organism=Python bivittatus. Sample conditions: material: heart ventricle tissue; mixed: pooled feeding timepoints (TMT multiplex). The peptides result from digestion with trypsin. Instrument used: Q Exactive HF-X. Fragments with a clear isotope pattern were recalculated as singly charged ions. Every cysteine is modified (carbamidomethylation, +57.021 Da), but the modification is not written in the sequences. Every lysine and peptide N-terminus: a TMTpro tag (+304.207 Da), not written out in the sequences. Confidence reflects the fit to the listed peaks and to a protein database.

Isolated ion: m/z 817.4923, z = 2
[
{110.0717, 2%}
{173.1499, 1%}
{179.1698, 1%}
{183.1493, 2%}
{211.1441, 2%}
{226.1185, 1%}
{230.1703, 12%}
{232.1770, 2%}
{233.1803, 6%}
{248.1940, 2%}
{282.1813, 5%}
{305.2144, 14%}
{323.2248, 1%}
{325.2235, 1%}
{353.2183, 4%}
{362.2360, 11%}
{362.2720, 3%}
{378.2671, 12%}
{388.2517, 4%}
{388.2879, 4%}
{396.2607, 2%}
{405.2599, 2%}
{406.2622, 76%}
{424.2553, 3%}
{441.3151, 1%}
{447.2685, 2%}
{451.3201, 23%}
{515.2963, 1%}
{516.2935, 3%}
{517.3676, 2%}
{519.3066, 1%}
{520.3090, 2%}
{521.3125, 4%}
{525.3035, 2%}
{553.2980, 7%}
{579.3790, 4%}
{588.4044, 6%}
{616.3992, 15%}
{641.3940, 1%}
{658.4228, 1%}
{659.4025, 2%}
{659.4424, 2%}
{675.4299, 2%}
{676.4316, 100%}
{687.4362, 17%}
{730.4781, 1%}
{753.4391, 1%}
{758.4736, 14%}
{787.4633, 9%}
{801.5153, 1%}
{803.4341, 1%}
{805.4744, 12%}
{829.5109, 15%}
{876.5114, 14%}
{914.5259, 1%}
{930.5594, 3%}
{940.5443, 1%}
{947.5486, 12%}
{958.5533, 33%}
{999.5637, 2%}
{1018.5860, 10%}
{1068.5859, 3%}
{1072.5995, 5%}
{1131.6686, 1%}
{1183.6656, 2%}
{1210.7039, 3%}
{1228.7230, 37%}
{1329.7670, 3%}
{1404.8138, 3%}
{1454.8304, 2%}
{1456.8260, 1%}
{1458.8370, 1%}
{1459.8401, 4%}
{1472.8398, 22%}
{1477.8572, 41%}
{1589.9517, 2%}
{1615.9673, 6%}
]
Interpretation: TPLAAAEPQK
ID confidence: firm, 99%
Molecular formula: C61[13C]14H126N14[15N]4O21
Precursor error: +0.3 ppm
Share of listed intensity explained: 73%
Bonds covered: 9 of 9
Protein: Microtubule-associated protein (MAP4, A0A9F5IVT9)
Matched peaks: y3 (676.4316); b1 (406.2622); y9 (1228.7230); b7 (958.5533); y1 (451.3201); b4 (687.4362); b3 (616.3992); b6 (829.5109); b5 (758.4736); cleaved tag (305.2144); y5 (876.5114); a1 (378.2671); y6 (947.5486); y4 (805.4744); y7 (1018.5860); y4-H2O (787.4633); internal PLAAAE (553.2980); a3 (588.4044); internal PLA (282.1813); y2 (579.3790); internal PLAA (353.2183); a7 (930.5594); internal PLAAA (424.2553); y9-H2O (1210.7039); internal PL-CO (183.1493); b9 (1183.6656); y3-NH3 (659.4025); a4 (659.4424); internal PL (211.1441); a6 (801.5153); b7-H2O (940.5443); y8 (1131.6686); y3-H2O (658.4228); internal PQ (226.1185); a5 (730.4781)